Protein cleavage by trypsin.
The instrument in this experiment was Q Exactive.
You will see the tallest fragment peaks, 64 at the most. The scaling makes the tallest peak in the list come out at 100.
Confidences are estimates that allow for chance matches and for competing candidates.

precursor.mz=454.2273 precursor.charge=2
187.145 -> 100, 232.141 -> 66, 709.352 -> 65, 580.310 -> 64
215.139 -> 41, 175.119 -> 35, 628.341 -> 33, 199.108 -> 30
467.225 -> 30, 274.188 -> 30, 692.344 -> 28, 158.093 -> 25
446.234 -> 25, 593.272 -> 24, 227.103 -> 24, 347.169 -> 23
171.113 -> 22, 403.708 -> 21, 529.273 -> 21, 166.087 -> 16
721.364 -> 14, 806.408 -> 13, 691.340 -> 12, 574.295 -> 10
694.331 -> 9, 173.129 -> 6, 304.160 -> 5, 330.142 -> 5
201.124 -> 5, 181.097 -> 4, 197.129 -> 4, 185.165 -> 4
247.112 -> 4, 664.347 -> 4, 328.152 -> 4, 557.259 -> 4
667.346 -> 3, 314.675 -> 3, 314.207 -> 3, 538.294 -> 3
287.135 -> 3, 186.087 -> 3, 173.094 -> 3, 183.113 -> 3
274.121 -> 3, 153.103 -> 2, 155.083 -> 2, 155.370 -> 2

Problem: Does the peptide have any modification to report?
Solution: The answer is no.

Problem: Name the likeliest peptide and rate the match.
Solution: TPELYER - near certain, 99%

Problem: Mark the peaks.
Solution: y1-NH3 at 158.093, a2 at 171.113, y1 at 175.119, b2-H2O at 181.097, b2 at 199.108, y2-NH3 at 287.135, y2 at 304.160, b3 at 328.152, y6 2+ at 403.708, y3 at 467.225, y4 at 580.310, y5-H2O at 691.340, y5 at 709.352, y6 at 806.408

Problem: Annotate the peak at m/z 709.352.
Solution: m/z: 709.352 | Ion: y5 | Description: the last 5 residues (ELYER), charge 1+

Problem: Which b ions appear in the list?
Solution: b2 and b3.